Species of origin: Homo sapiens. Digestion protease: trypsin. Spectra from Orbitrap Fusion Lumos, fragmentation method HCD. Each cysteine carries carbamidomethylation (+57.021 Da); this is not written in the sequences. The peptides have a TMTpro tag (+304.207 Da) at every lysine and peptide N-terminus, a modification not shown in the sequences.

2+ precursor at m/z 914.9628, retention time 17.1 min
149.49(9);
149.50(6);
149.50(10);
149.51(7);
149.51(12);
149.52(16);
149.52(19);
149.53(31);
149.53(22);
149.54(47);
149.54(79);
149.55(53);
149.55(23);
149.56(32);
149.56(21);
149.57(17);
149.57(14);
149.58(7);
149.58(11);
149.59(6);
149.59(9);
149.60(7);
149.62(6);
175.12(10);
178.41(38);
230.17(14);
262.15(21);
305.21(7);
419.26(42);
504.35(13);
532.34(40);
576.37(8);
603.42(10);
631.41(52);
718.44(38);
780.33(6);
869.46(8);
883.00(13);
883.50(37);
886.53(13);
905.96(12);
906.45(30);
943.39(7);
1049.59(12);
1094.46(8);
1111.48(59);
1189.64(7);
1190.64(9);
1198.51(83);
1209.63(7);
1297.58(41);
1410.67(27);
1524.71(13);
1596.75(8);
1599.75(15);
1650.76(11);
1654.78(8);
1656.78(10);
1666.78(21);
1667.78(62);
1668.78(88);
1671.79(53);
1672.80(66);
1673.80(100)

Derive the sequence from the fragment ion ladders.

A precursor at m/z 914.9628 with charge 2+ means a neutral mass of 1827.911 Da.

From the C-terminus, the y series, with water plus one proton (19.018) as its origin:
y1 175.12: +156.10 = R
y2 262.15: +87.03 = S
y ion 780.33: +518.18 = unidentified residues
y ion 943.39: +163.06 = Y
y ion 1111.48: +168.09 = a gap consistent with A + P
y ion 1198.51: +87.03 = S
y ion 1297.58: +99.07 = V
y ion 1410.67: +113.09 = L/I
Whole peptide (MH+) minus the last y ion: 418.25 = N with the terminal +304.21

The b ions, taken from the N-terminus, build up from a proton (1.007):
b1 419.26: +418.25 = N with the terminal +304.21
b2 532.34: +113.08 = L/I
b3 631.41: +99.07 = V
b4 718.44: +87.03 = S
b6 886.53: +168.09 = a gap consistent with A + P
b7 1049.59: +163.06 = Y
b8 1209.63: +160.04 = C(+57.02)

Given the precursor mass, the b ion at 1209.63 and the y ion at 262.15 break bonds that are 358.15 apart: unidentified residues

What the steps support is NLVS<gap 168.09>YC<gap 358.15>SR; they leave the rest open. L = Leu or Ile.

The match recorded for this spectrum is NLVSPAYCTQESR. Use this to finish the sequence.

The gap of 168.09 is PA, calculated 168.090.
The gap of 358.15 is TQE, calculated 358.149.
Total: 1827.911 Da calculated, 1827.911 Da from the precursor.

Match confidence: high
Assigned peaks: {"175.12": "y1", "262.15": "y2", "305.21": "intact tag", "419.26": "b1", "504.35": "a2", "532.34": "b2", "603.42": "a3", "631.41": "b3", "718.44": "b4", "780.33": "y6", "886.53": "b6", "905.96": "prec-H2O++", "906.45": "prec-NH3++", "943.39": "y7", "1049.59": "b7", "1094.46": "y9-NH3", "1111.48": "y9", "1198.51": "y10", "1209.63": "b8", "1297.58": "y11", "1410.67": "y12"}